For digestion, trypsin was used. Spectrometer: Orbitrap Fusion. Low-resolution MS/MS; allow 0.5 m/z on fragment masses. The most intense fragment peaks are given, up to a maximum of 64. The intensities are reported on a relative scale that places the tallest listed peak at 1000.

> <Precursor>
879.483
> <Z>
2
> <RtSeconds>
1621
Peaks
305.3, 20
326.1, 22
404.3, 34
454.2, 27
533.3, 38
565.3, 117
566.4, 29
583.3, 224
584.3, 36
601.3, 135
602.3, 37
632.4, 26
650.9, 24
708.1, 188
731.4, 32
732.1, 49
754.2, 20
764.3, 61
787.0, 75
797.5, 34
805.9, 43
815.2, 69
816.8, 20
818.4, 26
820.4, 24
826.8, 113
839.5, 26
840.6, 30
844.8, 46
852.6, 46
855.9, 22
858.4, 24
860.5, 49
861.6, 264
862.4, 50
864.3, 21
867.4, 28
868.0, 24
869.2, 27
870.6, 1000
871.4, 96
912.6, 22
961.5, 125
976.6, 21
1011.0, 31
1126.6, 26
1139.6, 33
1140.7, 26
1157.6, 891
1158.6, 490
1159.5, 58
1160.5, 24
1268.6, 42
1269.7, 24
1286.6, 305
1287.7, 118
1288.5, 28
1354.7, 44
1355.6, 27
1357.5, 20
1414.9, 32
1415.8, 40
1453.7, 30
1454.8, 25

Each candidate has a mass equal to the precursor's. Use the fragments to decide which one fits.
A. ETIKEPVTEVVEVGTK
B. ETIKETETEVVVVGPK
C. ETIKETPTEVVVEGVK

A, i.e. ETIKEPVTEVVEVGTK. Ion matches (b and y): 18 for A, 9 for B and 9 for C.

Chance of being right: 99%
Fragment matches: b3-H2O = 326.1, y4 = 404.3, b4-H2O = 454.2, y5 = 533.3, b5-H2O = 583.3, b5 = 601.3, b5 iso1 = 602.3, y6 = 632.4, y13(2+) = 708.1, y7 = 731.4, b7 = 797.5, y8 = 860.5, parent-H2O(2+) = 870.6, y9 = 961.5, b10 = 1126.6, y11-H2O = 1139.6, y11 = 1157.6, y11 iso1 = 1158.6, y12-H2O = 1268.6, y12 = 1286.6, y12 iso1 = 1287.7, b12 = 1354.7, b12 iso1 = 1355.6, b13 = 1453.7, b13 iso1 = 1454.8